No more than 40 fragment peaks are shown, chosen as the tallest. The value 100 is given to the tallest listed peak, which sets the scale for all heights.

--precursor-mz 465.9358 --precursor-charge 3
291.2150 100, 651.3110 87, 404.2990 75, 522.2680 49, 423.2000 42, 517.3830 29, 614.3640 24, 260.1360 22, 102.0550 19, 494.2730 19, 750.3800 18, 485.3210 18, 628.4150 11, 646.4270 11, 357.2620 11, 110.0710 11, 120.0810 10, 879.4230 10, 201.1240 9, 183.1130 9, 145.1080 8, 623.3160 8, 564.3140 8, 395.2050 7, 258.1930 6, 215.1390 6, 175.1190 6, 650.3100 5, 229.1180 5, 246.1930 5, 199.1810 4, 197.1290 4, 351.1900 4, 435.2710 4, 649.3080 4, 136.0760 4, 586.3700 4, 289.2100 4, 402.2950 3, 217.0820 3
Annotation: 102.0550 is immonium E; 136.0760 is immonium Y; 145.1080 is cleaved tag; 201.1240 is internal VE-CO; 229.1180 is internal VE; 260.1360 is b1; 291.2150 is y1; 395.2050 is a2; 404.2990 is y2; 423.2000 is b2; 494.2730 is a3; 517.3830 is y3; 522.2680 is b3; 623.3160 is a4; 628.4150 is y4-H2O; 646.4270 is y4; 651.3110 is b4; 750.3800 is b5; 879.4230 is b6
Peptide candidates:
1. [iTRAQ4plex]-DYVEVELLK[iTRAQ4plex] (confidence 0.99)
Molecular formula: C59[13C]6H106N12[15N]2O19 | Theoretical neutral mass: 1394.7901 Da | Intensity explained: 78% | Bond coverage: 8 of 8 | Protein match: Tektin-4 (Tekt4, Q149S1) | Species: Mus musculus | Precursor neutral mass: 1394.786 Da

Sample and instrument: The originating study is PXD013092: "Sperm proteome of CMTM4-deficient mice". The sample was sourced from Mus musculus. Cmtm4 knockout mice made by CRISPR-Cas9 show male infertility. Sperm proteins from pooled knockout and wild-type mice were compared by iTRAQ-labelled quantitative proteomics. Conditions of this sample: material: sperm; itraq mix: Cmtm4 knockout and wild type. Digestion protease: trypsin. Run on Q Exactive.